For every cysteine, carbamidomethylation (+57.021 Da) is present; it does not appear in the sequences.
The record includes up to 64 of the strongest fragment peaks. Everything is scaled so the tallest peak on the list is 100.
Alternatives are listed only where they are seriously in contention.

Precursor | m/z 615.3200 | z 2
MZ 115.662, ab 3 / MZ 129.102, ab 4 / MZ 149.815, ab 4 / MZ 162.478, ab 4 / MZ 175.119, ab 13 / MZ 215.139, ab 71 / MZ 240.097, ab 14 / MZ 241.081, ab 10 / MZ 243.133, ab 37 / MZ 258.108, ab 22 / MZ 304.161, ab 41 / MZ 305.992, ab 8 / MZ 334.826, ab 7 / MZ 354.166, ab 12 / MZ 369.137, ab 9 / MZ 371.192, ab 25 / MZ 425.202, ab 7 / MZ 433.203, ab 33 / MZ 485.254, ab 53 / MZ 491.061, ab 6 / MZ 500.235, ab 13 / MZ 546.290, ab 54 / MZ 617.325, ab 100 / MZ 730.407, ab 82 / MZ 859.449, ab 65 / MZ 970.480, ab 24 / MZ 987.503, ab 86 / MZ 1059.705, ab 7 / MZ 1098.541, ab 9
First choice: LEQELALEER
Confidence: 99%
Other possibilities: none in contention
Theoretical neutral mass: 1228.6299 Da; Precursor error: -3.6 ppm; Cleavages seen: 8 of 9; Taxon: Homo sapiens
Peaks accounted for: 175.119: y1, 304.161: y2, 433.203: y3, 546.290: y4, 617.325: y5, 730.407: y6, 859.449: y7, 987.503: y8, 243.133: b2, 371.192: b3, 500.235: b4, 970.480: y8-NH3, 485.254: y8-H2O^2, 1098.541: y9-H2O, 354.166: b3-NH3, 215.139: a2, 240.097: internal EQ-H2O, 258.108: internal EQ

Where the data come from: The sample was prepared from Homo sapiens. Peptides were produced with trypsin as the protease. The spectra were recorded with HCD fragmentation.